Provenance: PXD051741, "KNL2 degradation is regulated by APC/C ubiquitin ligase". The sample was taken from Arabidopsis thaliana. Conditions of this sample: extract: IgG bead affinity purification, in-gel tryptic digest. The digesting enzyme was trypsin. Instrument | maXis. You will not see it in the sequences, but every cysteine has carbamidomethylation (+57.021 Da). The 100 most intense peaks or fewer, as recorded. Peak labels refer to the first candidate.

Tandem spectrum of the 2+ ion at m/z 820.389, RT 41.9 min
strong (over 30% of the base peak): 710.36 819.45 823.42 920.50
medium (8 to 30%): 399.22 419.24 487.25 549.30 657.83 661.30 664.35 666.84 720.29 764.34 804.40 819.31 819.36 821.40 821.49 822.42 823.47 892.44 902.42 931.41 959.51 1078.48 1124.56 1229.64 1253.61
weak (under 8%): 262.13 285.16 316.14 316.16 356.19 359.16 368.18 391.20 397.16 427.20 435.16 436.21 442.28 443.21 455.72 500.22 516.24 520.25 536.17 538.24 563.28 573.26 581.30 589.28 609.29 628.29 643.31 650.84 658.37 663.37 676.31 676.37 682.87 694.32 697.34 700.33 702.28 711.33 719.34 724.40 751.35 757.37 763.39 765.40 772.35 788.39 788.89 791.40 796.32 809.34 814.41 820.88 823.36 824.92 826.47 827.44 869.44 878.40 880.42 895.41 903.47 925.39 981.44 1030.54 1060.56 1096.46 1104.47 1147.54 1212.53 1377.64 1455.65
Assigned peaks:
419.24 y3+ +RPF
710.36 y5+ +YQ
920.50 y7+ +PI
1124.56 y9+ +GM[Oxidation]
1253.61 y10+ +E
1455.65 y12+ +SD
516.24 b5+
573.26 b6+ +G
720.29 b7+ +M[Oxidation]
1377.64 b12+
903.47 y7-NH3+
1060.56 y9-CH4SO+
676.31 y11-NH3++
719.34 y12-H2O++
702.28 b7-H2O+
788.39 prec-CH4SO++
658.37 internal-PIYQR
788.89 prec-CH4SO++ iso1
Call: AISDEGM[Oxidation]PIYQRPF
Match probability: 0.99
Modifications: oxidation on M7 | Share of listed intensity explained: 26% | Bonds covered: 8 of 13 | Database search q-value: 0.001